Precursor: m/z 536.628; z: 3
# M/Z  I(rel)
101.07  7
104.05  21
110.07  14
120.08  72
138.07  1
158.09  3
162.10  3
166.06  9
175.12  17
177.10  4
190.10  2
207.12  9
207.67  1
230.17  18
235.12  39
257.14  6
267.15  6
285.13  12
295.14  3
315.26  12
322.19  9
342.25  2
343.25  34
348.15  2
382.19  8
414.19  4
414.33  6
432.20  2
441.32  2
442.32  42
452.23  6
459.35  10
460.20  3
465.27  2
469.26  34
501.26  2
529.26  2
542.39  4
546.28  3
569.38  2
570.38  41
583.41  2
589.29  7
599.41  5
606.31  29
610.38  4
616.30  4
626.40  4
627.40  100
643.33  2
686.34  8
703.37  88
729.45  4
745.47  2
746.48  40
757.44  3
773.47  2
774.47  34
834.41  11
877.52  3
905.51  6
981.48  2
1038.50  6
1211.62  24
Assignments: 175.12: y1, 322.19: y2, 469.26: y3, 606.31: y4, 703.37: y5, 834.41: y6, 981.48: y7, 1038.50: y8, 343.25: b1, 442.32: b2, 570.38: b3, 627.40: b4, 774.47: b5, 905.51: b6, 158.09: y1-NH3, 452.23: y3-NH3, 589.29: y4-NH3, 295.14: y4-NH3 2+, 686.34: y5-NH3, 610.38: b4-NH3, 757.44: b5-NH3, 315.26: a1, 414.33: a2, 542.39: a3, 599.41: a4, 746.48: a5, 877.52: a6, 207.12: internal PH-CO, 235.12: internal PH, 257.14: internal HF-CO, 285.13: internal HF, 382.19: internal PHF, 432.20: internal HFF, 529.26: internal PHFF, 101.07: imm. Q, 104.05: imm. M, 110.07: imm. H, 120.08: imm. F, 230.17: whole tag
First choice: (+229.16)-LVQGFMPHFFR - 0.99
Modifications: a TMT 6/10/11-plex tag on the N-terminus; Elemental formula: C75[13C]4H115N18[15N]O15S; Theoretical neutral mass: 1606.8645 Da; Backbone bonds with an ion: 10 of 10; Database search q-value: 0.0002; Protein match: Plasminogen activator inhibitor 1 (SERPINE1, P05121); Location: 128-138; Organism: Homo sapiens

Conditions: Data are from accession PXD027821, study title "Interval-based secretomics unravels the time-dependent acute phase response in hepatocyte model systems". The analysed material came from Homo sapiens. The sample: material: secretome (cell culture supernatant). The protein sample was treated with trypsin for digestion. Mass spectrometer used: Q Exactive.